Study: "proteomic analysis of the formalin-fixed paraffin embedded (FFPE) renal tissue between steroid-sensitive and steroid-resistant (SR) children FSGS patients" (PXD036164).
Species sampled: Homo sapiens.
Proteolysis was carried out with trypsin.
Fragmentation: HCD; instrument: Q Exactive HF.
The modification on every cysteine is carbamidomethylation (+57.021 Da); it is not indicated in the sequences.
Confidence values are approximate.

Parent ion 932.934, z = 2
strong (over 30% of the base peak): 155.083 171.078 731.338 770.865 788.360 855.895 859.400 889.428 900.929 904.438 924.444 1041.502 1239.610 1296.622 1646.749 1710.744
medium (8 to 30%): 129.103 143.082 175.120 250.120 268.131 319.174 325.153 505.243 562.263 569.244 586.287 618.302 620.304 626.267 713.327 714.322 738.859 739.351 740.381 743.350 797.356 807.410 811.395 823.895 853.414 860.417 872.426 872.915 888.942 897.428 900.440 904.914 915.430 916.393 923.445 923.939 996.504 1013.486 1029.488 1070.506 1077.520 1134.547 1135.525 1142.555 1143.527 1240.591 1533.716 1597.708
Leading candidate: GPP(ox)GPM(ox)GPP(ox)GLAGP(ox)P(ox)GESGR [moderate, 70%]; else GPP(ox)GP(ox)MGPP(ox)GLAGP(ox)P(ox)GESGR [very weak, 15%]
From protein: Collagen alpha-1(I) chain (COL1A1, P02452)
Measured neutral mass: 1863.853 Da
Fragment annotation (first sequence): 175.120 -> y1; 319.174 -> y3; 505.243 -> y5; 731.338 -> y7; 788.360 -> y8; 859.400 -> y9; 1029.488 -> y11; 1142.555 -> y12; 1239.610 -> y13; 620.304 -> y13 2+; 1296.622 -> y14; 770.865 -> y16 2+; 1597.708 -> y17; 855.895 -> y18 2+; 904.438 -> y19 2+; 155.083 -> b2; 268.131 -> b3; 325.153 -> b4; 569.244 -> b6; 626.267 -> b7; 1077.520 -> b12; 1134.547 -> b13; 713.327 -> y7-H2O; 714.322 -> y7-NH3; 738.859 -> y16-CH4SO 2+; 823.895 -> y18-CH4SO 2+; 872.426 -> y19-CH4SO 2+; 250.120 -> b3-H2O; 562.263 -> b7-CH4SO; 923.939 -> precursor-H2O 2+; 143.082 -> int P(ox)G-CO; 171.078 -> int P(ox)G; 924.444 -> precursor-H2O 2+ M+1